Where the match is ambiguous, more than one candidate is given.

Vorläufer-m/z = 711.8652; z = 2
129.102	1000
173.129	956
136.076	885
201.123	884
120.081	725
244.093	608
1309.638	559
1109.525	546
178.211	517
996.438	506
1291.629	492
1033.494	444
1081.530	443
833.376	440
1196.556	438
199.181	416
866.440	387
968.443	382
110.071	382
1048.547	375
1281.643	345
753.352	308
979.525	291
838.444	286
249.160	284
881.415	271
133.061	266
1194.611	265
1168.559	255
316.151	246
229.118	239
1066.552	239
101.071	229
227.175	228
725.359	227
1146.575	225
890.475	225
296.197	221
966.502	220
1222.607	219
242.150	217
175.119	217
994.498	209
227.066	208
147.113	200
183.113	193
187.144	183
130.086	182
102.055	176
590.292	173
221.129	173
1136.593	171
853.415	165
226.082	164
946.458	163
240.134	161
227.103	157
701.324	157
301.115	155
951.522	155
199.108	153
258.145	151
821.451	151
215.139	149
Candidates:
1) LLN[Deamidated]DQVAYSRDK: high
Explained intensity: 27%
Measured neutral mass: 1421.716 Da
Peak identities:
| m/z | ion |
|---|---|
| 147.113 | y1 |
| 838.444 | y7 |
| 966.502 | y8 |
| 1081.530 | y9 |
| 1196.556 | y10 |
| 1309.638 | y11 |
| 227.175 | b2 |
| 129.102 | y1-H2O |
| 130.086 | y1-NH3 |
| 1291.629 | y11-H2O |
| 199.181 | a2 |
| 101.071 | immonium Q |
| 136.076 | immonium Y |

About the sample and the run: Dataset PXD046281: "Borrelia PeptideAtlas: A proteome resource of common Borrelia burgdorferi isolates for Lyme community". Source organism: Borreliella burgdorferi. Sample details: run type: fraction series; strain: B31-5A4; extract: total proteome, high pH reversed-phase fractionation; fraction: fraction 10.